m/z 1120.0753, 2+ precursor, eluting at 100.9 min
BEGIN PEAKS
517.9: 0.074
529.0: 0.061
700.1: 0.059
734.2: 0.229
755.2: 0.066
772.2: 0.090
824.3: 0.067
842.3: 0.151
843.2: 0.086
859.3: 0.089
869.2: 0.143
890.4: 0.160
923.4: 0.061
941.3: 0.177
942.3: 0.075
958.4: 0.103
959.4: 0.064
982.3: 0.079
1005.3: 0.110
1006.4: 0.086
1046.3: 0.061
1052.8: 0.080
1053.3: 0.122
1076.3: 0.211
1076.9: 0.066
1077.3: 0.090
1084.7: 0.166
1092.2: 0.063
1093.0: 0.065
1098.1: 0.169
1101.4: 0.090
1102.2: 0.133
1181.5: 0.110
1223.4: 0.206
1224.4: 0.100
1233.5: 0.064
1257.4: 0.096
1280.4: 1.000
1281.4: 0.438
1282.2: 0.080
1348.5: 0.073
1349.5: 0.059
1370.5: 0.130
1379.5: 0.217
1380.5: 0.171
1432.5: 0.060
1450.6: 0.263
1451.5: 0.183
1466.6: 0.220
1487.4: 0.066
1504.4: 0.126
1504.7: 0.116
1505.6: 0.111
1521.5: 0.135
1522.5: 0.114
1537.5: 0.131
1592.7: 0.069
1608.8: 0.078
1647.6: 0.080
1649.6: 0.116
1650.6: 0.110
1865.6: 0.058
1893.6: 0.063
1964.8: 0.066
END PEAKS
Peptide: MVSEAIAAGDIQAINYFVAQK
Reliability: 99%
Chemical formula: C100H159N25O31S; Order not fixed by the main ion series: M1-V2, S3-A5, G9-I11, N15-Y16, F17-V18, Q20-K21
Peaks accounted for: b5 (517.9); y13²⁺ (734.2); y7 (869.2); y8 (982.3); y19²⁺ (1005.3); y9 (1053.3); y10 (1181.5); b13 (1257.4); b14 (1370.5); y13 (1466.6); y14 (1537.5); y15 (1608.8); b16 (1647.6); b18 (1893.6); b19 (1964.8)

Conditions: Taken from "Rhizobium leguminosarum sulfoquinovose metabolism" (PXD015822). The biological material was derived from Rhizobium cf. leguminosarum. The sample: material: whole cell lysate; treatment: sulfoquinovose. Proteolysis was carried out with trypsin. Instrument: LTQ Orbitrap Elite (fragmentation by CID). Fragment masses are of low resolution, good to about 0.5 m/z.